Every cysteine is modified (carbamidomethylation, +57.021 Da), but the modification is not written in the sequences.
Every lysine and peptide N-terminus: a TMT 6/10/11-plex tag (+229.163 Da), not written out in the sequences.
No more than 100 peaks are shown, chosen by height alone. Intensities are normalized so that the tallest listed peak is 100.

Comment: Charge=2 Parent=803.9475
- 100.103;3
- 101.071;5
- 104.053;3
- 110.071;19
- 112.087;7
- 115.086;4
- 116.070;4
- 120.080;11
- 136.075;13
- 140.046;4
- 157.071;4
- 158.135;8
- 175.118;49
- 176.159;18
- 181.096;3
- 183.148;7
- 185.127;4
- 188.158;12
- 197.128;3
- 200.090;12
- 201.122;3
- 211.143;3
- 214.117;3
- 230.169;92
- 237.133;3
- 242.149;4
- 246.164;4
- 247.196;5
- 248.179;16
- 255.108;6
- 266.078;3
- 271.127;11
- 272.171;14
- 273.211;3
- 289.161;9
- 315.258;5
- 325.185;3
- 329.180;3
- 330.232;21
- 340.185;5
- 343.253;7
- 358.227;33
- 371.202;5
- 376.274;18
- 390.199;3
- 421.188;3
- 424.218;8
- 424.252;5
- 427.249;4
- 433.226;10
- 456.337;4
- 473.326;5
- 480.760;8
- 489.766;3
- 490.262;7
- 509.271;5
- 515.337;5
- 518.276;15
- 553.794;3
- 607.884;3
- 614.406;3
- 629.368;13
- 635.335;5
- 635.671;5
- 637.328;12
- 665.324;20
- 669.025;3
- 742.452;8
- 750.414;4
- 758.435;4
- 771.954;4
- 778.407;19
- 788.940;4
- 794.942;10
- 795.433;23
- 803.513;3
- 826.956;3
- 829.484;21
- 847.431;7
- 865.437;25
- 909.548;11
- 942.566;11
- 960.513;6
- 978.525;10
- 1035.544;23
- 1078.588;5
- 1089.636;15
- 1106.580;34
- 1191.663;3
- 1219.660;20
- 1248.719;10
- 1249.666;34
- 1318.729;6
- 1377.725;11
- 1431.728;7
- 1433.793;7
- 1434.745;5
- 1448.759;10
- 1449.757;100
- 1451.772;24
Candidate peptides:
1. QCFLSLGALVNR | confident
PTMs: only the fixed ones
Molecular formula: C68[13C]4H120N19[15N]O19S
Monoisotopic mass: 1605.8864 Da
Backbone bonds with an ion: 11 of 11
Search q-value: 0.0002
Source protein: Vitellogenin (NEMVEDRAFT_v1g205229, A7S177)
Taxon: Nematostella vectensis
Precursor neutral mass: 1605.880 Da
Order not fixed by the main ion series: none
Peak annotations:
175.118	y1
289.161	y2
629.368	y6
742.452	y7
829.484	y8
942.566	y9
1089.636	y10
1249.666	y11
358.227	b1
665.324	b3
778.407	b4
865.437	b5
978.525	b6
1035.544	b7
1106.580	b8
1219.660	b9
1318.729	b10
371.202	y3-NH3
847.431	b5-H2O
960.513	b6-H2O
330.232	a1
490.262	a2
637.328	a3
750.414	a4
1078.588	a8
1191.663	a9
794.942	parent-H2O++
795.433	parent-NH3++
185.127	int(AL)
201.122	int(LS)
214.117	int(VN)
242.149	int(LGA)
329.180	int(SLGA)
421.188	int(CFL)
101.071	Imm-Q
112.087	Imm-R-NH3
120.080	Imm-F
230.169	intact tag

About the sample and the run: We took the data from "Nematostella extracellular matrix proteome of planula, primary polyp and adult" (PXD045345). Material from Nematostella vectensis was analysed. Recorded for this sample: material: decellularized mesoglea (extracellular matrix). The sample was digested using trypsin. Acquired on Q Exactive.